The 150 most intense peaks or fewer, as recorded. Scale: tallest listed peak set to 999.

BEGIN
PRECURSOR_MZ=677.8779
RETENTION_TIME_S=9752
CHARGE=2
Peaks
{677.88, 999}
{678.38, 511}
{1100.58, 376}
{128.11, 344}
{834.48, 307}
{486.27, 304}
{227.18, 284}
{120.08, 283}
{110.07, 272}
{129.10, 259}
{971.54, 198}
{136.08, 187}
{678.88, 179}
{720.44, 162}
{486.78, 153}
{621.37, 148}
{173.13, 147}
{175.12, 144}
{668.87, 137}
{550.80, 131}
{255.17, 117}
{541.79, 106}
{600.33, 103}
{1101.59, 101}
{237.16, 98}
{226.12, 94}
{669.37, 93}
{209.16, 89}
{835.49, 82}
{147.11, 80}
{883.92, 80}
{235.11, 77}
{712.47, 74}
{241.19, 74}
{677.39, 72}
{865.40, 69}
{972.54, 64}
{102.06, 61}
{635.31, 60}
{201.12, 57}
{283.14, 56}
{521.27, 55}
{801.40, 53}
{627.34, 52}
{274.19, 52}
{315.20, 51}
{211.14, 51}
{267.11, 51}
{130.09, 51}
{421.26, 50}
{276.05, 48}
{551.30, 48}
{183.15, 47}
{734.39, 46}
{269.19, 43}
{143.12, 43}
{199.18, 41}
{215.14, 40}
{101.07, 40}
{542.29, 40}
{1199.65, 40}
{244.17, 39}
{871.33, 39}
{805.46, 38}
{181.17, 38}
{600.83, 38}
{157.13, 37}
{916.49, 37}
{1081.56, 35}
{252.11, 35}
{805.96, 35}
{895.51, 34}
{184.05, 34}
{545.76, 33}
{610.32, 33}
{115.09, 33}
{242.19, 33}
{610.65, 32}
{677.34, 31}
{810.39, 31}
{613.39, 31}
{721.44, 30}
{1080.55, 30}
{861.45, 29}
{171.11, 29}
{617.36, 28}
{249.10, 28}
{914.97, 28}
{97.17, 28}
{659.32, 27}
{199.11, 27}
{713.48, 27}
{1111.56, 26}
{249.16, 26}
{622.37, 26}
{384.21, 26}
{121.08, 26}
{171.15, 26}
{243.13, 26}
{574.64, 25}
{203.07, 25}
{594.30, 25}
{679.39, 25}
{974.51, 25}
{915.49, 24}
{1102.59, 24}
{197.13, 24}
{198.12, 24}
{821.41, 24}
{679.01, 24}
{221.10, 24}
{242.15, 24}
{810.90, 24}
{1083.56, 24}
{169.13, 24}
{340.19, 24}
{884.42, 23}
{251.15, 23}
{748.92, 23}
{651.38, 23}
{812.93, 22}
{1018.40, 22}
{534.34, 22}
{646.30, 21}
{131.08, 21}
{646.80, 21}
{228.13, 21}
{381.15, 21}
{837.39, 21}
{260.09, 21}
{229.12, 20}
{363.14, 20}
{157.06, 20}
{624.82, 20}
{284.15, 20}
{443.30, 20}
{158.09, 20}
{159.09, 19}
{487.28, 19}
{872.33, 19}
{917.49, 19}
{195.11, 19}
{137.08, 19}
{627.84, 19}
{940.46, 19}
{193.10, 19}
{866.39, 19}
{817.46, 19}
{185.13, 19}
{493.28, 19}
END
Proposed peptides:
1) (ac)-LVEHNVSIFVR, strong
Modifications: acetylation on the N-terminus
Chemical formula: C62H99N17O17
Monoisotopic mass: 1353.7405 Da
Share of listed intensity explained: 66%
Cleavages seen: 10 of 10
Neutral mass: 1353.741 Da
Order taken from the database: none
Identified fragments: 677.88: precursor^2+, 678.38: precursor^2+ iso1, 1100.58: y9, 128.11: a1, 834.48: y7, 486.27: y8^2+, 227.18: a2, 120.08: imm(F), 110.07: imm(H), 971.54: y8, 678.88: precursor^2+ iso2, 720.44: y6, 486.78: y8^2+ iso1, 621.37: y5, 173.13: int. SI-CO, 175.12: y1, 668.87: precursor-H2O^2+, 550.80: y9^2+, 255.17: b2, 541.79: y9-H2O^2+, 600.33: y10^2+, 1101.59: y9 iso1, 237.16: b2-H2O, 669.37: precursor-H2O^2+ iso1, 835.49: y7 iso1, 972.54: y8 iso1, 102.06: imm(E), 635.31: b5, 201.12: int. SI, 521.27: b4, 274.19: y2, 267.11: int. EH, 421.26: y3, 551.30: y9^2+ iso1, 734.39: b6, 542.29: y9-H2O^2+ iso1, 1199.65: y10, 600.83: y10^2+ iso1, 916.49: b8-H2O, 1081.56: b9, 252.11: int. HN, 721.44: y6 iso1, 249.10: int. EH-H2O, 622.37: y5 iso1, 384.21: b3, 121.08: imm(F) iso1, 679.39: precursor^2+ iso3, 1102.59: y9 iso2, 821.41: b7, 1083.56: y9-NH3, 534.34: y4, 381.15: int. EHN, 229.12: int. VE, 363.14: int. EHN-H2O, 158.09: y1-NH3, 487.28: y8^2+ iso2, 917.49: b8-H2O iso1, 817.46: y7-NH3, 493.28: a4

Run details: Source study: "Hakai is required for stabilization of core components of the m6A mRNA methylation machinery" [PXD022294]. The sample was sourced from Drosophila melanogaster. Experimental condition: strain: S2R+; material: cells; genotype: control knockdown (lacZ dsRNA). Protease: trypsin. The mass spectrometer used was Q Exactive Plus, with HCD as the fragmentation method.